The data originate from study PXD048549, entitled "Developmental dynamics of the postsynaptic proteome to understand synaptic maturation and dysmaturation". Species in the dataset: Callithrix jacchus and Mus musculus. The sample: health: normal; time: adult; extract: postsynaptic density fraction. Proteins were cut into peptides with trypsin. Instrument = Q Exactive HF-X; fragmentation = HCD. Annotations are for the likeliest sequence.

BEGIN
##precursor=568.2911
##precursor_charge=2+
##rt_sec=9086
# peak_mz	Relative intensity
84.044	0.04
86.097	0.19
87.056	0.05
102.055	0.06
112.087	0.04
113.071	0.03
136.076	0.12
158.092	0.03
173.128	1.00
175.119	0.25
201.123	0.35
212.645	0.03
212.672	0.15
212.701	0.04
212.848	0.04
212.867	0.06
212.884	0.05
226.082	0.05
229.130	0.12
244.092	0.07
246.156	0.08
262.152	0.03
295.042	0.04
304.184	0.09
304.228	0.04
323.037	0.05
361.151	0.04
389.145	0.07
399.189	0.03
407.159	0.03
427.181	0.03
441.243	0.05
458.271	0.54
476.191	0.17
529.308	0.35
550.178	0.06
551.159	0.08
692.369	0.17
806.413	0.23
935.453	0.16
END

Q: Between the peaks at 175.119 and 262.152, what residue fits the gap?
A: The difference is 87.033, which corresponds to serine (S), residue mass 87.032.

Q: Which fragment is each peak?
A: a2+ 173.13; y4+ 458.27; y5+ 529.31; b2+ 201.12; y1+ 175.12; y7+ 806.41; imm. L/I 86.10; y6+ 692.37; y8+ 935.45; imm. Y 136.08; int EN 244.09; imm. E 102.06; y4-NH3+ 441.24; imm. N 87.06; int EN-H2O 226.08; imm. R-NH3 112.09; imm. E-H2O 84.04; y1-NH3+ 158.09; b4-NH3+ 427.18; y2+ 262.15

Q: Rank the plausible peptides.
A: {"SLENYAPVSR": "secure, 99%"}

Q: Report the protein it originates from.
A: Cytochrome b-c1 complex subunit 2, mitochondrial (LOC100389097, F7ALK9, Callithrix jacchus), residues 51 to 60 (not unique: other genes encoding it, 2).

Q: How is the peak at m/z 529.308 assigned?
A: That peak, m/z 529.308, is y5+: the last 5 residues (APVSR), charge 1+.